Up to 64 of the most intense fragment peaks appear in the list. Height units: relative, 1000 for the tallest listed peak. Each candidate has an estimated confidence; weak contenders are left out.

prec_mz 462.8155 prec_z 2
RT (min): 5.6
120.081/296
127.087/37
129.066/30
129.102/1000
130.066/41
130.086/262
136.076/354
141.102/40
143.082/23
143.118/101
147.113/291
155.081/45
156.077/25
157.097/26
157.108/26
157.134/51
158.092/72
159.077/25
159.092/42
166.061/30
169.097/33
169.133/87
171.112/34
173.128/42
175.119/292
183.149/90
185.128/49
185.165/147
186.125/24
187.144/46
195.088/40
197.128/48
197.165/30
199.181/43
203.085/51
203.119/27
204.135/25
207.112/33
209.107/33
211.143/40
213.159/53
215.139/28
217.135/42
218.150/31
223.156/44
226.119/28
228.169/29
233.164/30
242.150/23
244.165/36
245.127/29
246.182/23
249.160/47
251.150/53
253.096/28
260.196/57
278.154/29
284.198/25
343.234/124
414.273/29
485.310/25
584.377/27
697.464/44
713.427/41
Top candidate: KVIVAAPVK
P(correct): 0.99
Molecular formula: C44H81N11O10; Theoretical neutral mass: 923.6168 Da; Precursor mass error: -0.4 ppm; Intensity explained: 38%; Backbone bonds with an ion: 7 of 8; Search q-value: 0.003; Observed mass: 923.616 Da
Peaks accounted for: 129.10 (y1-H2O); 130.09 (y1-NH3); 147.11 (y1); 211.14 (b2-NH3); 228.17 (b2); 246.18 (y2); 343.23 (y3); 414.27 (y4); 485.31 (y5); 584.38 (y6); 697.46 (y7)

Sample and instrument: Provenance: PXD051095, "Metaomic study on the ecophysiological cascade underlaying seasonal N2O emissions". Recorded for this sample: organism: wastewater treatment plant microbial community; extract: total protein, tryptic peptides. Proteins were proteolysed with trypsin. Fragmentation was carried out by HCD, with Q Exactive Plus as the instrument.